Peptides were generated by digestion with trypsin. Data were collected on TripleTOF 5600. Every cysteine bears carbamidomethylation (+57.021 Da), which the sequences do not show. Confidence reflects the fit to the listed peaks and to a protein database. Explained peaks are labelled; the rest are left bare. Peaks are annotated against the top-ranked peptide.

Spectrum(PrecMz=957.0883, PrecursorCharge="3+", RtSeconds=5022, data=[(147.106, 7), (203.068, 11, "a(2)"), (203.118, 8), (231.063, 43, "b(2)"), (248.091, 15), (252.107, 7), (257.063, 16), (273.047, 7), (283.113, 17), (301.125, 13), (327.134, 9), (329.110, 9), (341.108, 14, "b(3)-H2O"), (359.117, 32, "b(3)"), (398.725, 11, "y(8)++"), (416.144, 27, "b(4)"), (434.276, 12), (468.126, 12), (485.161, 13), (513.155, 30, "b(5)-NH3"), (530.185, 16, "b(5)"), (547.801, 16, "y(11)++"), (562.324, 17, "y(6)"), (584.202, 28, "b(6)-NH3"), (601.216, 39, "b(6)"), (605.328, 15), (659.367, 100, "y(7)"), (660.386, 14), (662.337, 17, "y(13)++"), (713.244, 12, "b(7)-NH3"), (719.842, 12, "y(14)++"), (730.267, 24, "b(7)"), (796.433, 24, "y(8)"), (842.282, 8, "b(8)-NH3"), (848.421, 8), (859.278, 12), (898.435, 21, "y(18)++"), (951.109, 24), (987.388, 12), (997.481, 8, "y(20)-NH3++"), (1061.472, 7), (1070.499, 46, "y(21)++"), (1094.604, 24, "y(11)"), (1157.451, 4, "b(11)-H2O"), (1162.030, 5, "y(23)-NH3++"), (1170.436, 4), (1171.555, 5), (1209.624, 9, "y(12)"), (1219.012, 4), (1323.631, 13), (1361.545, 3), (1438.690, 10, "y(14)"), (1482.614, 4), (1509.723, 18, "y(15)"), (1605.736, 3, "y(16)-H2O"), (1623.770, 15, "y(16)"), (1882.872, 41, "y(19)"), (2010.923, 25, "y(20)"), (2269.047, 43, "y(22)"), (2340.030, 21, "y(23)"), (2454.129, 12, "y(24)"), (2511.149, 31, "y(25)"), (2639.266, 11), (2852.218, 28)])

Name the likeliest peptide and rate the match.
DDQGNAEEQSTANADNN[+0.9840]GQIHPGASTVK (confidence 99%)

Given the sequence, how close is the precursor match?
theoretical_mz=957.0871; error=+1.3 ppm.

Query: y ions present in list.
y6, y7, y8, y11, y12, y13, y14, y15, y16, y18, y19, y20, y21, y22, y23, y24 and y25.